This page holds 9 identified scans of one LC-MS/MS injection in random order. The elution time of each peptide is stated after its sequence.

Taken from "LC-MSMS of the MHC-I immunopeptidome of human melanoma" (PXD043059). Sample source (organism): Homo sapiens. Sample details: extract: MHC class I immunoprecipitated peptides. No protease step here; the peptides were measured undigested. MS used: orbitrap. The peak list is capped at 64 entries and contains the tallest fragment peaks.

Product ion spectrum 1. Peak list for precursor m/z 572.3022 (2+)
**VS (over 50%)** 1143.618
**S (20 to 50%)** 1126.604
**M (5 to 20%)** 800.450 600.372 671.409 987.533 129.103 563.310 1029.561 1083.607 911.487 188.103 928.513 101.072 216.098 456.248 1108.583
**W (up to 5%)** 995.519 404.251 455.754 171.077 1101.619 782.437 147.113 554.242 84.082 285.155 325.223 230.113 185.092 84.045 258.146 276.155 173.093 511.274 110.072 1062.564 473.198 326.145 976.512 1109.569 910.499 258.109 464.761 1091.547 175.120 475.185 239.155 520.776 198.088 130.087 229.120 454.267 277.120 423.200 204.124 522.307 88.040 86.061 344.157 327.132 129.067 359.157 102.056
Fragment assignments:
y1: 147.113
y2: 276.155
y3: 404.251
y5: 600.372
y6: 671.409
y7: 800.450
y8: 928.513
y8^2: 464.761
y9: 1029.561
b2: 216.098
b3: 344.157
b4: 473.198
y1-H2O: 129.103
y1-NH3: 130.087
y2-H2O: 258.146
y7-H2O: 782.437
y8-H2O: 910.499
y8-NH3: 911.487
y8-H2O^2: 455.754
y8-NH3^2: 456.248
b2-H2O: 198.088
b3-H2O: 326.145
b3-NH3: 327.132
a2: 188.103
internal PVK: 325.223
internal TQE: 359.157
internal PVKE: 454.267
imm(E-H2O): 84.045
imm(K-NH3): 84.082
imm(Q): 101.072
imm(E): 102.056
Interpretation: NTQEAPVKEK, 0.99
Recorded at 16.0 min

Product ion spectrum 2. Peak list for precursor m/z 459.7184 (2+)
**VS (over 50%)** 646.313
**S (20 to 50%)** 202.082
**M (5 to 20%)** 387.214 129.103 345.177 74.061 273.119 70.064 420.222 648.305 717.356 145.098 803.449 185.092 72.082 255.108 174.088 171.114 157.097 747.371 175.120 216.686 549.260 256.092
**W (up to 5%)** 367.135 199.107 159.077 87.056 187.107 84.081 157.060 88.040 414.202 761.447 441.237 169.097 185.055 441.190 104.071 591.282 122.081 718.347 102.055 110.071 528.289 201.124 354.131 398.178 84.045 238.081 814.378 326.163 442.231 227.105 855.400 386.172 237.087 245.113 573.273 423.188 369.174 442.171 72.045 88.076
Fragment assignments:
y1: 175.120
y4: 420.222
y5: 549.260
y6: 646.313
y7: 717.356
b2: 202.082
b3: 273.119
b2-NH3: 185.055
b3-H2O: 255.108
b3-NH3: 256.092
a1: 87.056
a2: 174.088
internal SA: 159.077
internal AP: 169.097
internal PE-CO: 199.107
internal PE: 227.105
imm(P): 70.064
imm(E-H2O): 84.045
imm(E): 102.055
Interpretation: NSAPESASR, 0.99
Recorded at 13.8 min

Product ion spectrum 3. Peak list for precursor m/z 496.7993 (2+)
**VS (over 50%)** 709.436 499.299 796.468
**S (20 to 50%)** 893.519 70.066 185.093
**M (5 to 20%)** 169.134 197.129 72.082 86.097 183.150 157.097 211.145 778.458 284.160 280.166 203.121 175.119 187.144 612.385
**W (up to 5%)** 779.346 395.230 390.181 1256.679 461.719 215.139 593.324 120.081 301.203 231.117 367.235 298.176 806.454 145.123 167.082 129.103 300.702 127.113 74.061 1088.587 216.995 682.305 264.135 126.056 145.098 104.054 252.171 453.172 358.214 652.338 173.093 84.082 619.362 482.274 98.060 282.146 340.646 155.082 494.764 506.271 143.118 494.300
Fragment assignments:
y1: 175.119
y4: 499.299
y5: 612.385
y6: 709.436
y7: 796.468
y8: 893.519
b2: 197.129
b3: 284.160
b5: 494.300
y4-NH3: 482.274
y7-H2O: 778.458
a2: 169.134
internal PS-CO: 157.097
internal PS-H2O: 167.082
internal PI-CO: 183.150
internal PS: 185.093
internal PI: 211.145
internal PSP-H2O: 264.135
internal SPI-H2O: 280.166
internal PSP: 282.146
internal SPI: 298.176
internal PSPI: 395.230
imm(P): 70.066
imm(V): 72.082
imm(L/I): 86.097
Interpretation: VPSPIPVQR, 0.99
Recorded at 51.0 min

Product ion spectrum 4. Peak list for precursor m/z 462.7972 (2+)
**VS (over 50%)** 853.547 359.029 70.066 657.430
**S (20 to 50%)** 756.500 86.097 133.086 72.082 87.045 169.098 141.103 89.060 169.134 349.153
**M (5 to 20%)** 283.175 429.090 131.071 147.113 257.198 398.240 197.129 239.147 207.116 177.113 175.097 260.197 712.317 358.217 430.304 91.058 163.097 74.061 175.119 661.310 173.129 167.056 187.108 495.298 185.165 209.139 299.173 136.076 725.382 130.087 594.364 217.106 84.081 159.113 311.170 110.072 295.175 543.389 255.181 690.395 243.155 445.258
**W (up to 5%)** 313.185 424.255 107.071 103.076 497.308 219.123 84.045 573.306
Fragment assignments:
y1: 147.113
y2: 260.197
y4: 430.304
y5: 543.389
y6: 657.430
y7: 756.500
y8: 853.547
b2: 169.098
b5: 495.298
y1-NH3: 130.087
a2: 141.103
internal PV-CO: 169.134
internal PV: 197.129
internal NIA: 299.173
internal PVN: 311.170
internal VNIA: 398.240
internal PVNI: 424.255
internal PVNIAV: 594.364
imm(P): 70.066
imm(V): 72.082
imm(K-NH3): 84.081
imm(L/I): 86.097
Interpretation: APVNIAVIK, 0.99
Recorded at 60.5 min

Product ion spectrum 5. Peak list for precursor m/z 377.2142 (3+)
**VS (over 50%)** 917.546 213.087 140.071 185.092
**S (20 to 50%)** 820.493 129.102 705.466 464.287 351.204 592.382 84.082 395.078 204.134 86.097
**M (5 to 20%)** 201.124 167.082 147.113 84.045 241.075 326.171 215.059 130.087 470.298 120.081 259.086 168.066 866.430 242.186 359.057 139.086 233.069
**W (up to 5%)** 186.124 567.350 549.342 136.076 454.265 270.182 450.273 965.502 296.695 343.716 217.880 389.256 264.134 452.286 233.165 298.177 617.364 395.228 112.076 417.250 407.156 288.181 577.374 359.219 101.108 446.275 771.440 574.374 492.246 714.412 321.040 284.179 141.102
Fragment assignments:
y1: 147.113
y2: 204.134
y3: 351.204
y4: 464.287
y5: 592.382
y5^2: 296.695
y6: 705.466
y1-H2O: 129.102
y1-NH3: 130.087
y2-H2O: 186.124
y4-H2O: 446.275
y5-NH3^2: 288.181
b4-H2O: 407.156
b9-H2O: 965.502
internal KLF: 389.256
imm(K-NH3): 84.082
imm(L/I): 86.097
imm(K): 101.108
imm(F): 120.081
imm(Y): 136.076
Interpretation: SSSYLKLFGK, 0.99
Recorded at 61.8 min

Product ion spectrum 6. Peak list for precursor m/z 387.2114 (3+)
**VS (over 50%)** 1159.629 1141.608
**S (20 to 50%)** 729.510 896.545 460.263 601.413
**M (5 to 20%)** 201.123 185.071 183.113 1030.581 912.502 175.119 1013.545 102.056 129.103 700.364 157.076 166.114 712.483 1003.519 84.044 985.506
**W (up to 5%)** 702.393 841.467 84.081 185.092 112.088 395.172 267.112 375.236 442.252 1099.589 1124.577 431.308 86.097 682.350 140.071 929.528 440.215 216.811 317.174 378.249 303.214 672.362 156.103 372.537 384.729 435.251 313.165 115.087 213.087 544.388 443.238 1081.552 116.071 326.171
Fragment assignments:
y1: 175.119
y2^2: 166.114
y3: 460.263
y5: 702.393
y7: 929.528
y8: 1030.581
b6: 700.364
b8: 985.506
y3-H2O: 442.252
y3-NH3: 443.238
y6-NH3: 841.467
y7-NH3: 912.502
y8-NH3: 1013.545
b2-H2O: 213.087
b6-H2O: 682.350
a1: 102.056
imm(E-H2O): 84.044
imm(L/I): 86.097
imm(R-NH3): 112.088
Interpretation: ETARLEERR, 0.99
Recorded at 16.1 min

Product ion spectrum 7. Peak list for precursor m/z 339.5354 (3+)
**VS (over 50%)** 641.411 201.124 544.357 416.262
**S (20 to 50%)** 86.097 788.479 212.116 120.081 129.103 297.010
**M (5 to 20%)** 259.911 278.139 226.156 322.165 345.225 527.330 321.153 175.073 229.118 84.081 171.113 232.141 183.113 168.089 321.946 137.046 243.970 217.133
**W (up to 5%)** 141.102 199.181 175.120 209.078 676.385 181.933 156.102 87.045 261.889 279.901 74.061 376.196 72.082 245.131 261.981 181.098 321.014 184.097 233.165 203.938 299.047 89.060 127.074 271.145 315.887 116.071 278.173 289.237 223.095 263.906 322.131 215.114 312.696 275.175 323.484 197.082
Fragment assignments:
y1: 175.120
y2: 232.141
y3: 345.225
y4: 416.262
y5: 544.357
y6: 641.411
y7: 788.479
b2: 229.118
y2-NH3: 215.114
y5-NH3: 527.330
y6-NH3^2: 312.696
a2: 201.124
internal LG: 171.113
internal FP-CO: 217.133
internal PK: 226.156
internal FP: 245.131
imm(K-NH3): 84.081
imm(L/I): 86.097
imm(F): 120.081
Interpretation: DLFPKALGR, 0.99
Recorded at 62.6 min

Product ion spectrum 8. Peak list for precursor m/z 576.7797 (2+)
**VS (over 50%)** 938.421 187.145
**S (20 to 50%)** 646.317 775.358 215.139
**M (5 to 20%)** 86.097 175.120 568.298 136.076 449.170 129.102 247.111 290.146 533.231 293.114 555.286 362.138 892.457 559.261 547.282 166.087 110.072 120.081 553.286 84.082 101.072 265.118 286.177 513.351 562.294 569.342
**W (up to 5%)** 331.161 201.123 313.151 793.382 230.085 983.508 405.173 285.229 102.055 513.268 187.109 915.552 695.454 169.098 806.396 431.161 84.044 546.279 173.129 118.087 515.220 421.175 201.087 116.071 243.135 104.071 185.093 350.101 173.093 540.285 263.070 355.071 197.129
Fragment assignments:
y1: 175.120
y2: 290.146
y3: 405.173
y4: 533.231
y5: 646.317
y6: 775.358
y7: 938.421
b2: 215.139
y4-H2O: 515.220
b2-H2O: 197.129
a2: 187.145
internal EI: 243.135
internal YE-CO: 265.118
internal YE: 293.114
imm(E-H2O): 84.044
imm(L/I): 86.097
imm(Q): 101.072
imm(E): 102.055
imm(Y): 136.076
Interpretation: TIYEIQDDR, 0.99
Recorded at 46.8 min

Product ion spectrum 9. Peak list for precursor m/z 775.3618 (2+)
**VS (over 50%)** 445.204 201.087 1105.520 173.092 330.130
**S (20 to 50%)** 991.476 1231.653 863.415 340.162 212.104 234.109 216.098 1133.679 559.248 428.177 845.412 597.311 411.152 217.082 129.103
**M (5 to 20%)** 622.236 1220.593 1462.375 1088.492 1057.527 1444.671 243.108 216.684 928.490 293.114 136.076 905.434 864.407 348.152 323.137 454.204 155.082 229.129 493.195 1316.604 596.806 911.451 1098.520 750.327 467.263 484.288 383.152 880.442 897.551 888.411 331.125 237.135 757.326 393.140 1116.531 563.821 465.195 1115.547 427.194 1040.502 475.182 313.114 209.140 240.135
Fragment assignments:
y2: 234.109
y3: 348.152
y4: 445.204
y5: 559.248
y8: 928.490
y9: 1057.527
y10: 1220.593
b2: 201.087
b3: 330.130
b4: 493.195
b5: 622.236
b6: 750.327
b7: 863.415
b8: 991.476
b9: 1105.520
b11: 1316.604
b12: 1444.671
y2-H2O: 216.098
y2-NH3: 217.082
y3-NH3: 331.125
y4-H2O: 427.194
y4-NH3: 428.177
y8-NH3: 911.451
y9-NH3: 1040.502
b4-H2O: 475.182
b7-H2O: 845.412
b9-NH3: 1088.492
a2: 173.092
a4: 465.195
internal NP: 212.104
internal QN: 243.108
internal EY: 293.114
internal QNP: 340.162
internal QNPN: 454.204
internal KLQN: 484.288
imm(Y): 136.076
Interpretation: AEEYEKLQNPNQS, 0.99
Recorded at 37.9 min